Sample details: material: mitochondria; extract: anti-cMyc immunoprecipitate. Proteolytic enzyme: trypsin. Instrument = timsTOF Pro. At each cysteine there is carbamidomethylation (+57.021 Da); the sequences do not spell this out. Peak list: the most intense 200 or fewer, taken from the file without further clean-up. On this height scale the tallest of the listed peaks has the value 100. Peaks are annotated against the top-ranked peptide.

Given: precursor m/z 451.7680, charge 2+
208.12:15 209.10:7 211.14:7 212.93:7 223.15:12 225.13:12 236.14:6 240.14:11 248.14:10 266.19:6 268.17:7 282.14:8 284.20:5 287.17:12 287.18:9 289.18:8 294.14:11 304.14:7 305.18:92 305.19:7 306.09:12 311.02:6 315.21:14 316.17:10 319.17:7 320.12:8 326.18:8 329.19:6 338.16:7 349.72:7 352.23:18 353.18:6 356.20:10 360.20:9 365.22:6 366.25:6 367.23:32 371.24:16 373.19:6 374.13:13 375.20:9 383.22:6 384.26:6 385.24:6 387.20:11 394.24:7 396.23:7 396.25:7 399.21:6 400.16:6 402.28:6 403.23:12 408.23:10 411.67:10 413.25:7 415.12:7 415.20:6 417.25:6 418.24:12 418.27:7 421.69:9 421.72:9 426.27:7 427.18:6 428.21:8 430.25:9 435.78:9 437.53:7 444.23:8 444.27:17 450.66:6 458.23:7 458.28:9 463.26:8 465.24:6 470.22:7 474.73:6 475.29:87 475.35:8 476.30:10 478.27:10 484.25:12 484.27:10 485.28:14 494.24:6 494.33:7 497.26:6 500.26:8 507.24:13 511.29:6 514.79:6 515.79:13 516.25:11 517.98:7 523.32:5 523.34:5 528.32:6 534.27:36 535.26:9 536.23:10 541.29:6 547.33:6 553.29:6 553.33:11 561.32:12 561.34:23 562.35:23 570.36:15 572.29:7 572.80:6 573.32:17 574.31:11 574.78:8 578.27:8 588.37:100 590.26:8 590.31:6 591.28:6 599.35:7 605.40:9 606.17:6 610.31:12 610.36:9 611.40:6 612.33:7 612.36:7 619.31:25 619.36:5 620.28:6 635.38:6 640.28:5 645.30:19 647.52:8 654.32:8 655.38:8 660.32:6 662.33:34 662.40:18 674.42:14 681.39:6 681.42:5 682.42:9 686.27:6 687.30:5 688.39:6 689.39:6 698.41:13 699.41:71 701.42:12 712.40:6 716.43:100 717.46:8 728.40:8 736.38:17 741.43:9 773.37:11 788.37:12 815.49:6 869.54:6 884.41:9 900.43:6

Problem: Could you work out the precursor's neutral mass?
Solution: A neutral mass of 901.521 Da follows from (m/z − 1.00728) × 2.

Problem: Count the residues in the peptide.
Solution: 9 residues.

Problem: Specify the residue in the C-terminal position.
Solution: K = lysine.

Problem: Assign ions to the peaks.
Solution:
305.18,y3
418.27,y4
475.29,y5
588.37,y6
716.43,y7
815.49,y8
699.41,b7
570.36,y6-H2O
698.41,y7-H2O
349.72,y7-H2O^2
681.39,b7-H2O
287.17,a3
385.24,int(LGIT)

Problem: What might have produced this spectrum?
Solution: SVQLGITGK (99%)

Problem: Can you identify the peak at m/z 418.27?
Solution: m/z 418.27 represents y4, namely the last 4 residues (ITGK), charge 1+.

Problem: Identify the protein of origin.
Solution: Pseudouridine-metabolizing bifunctional protein C1861.05 (SPBC1861.05, Q9USY1), residues 291 to 299.

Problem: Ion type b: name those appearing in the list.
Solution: b7.

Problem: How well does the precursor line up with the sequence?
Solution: Since the calculated m/z is 451.7689, the error works out to -2.0 ppm.